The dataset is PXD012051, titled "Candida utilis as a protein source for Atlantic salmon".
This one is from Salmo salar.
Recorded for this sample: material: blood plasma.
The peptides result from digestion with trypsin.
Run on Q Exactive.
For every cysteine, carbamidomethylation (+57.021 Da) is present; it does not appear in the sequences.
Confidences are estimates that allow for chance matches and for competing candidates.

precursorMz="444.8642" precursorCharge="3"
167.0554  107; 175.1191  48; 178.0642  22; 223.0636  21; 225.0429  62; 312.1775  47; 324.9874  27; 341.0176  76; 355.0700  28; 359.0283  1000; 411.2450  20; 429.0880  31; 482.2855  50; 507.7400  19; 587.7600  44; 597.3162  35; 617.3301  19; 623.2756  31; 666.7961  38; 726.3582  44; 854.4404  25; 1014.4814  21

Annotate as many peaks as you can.
175.1191: y(1), 312.1775: y(2), 411.2450: y(3), 482.2855: y(4), 507.7400: y(8)^2, 587.7600: y(9)^2, 597.3162: y(5), 623.2756: y(10)^2, 666.7961: p^2, 726.3582: y(6), 854.4404: y(7), 1014.4814: y(8)

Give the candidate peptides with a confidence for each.
SACCKEDAVHR (99%)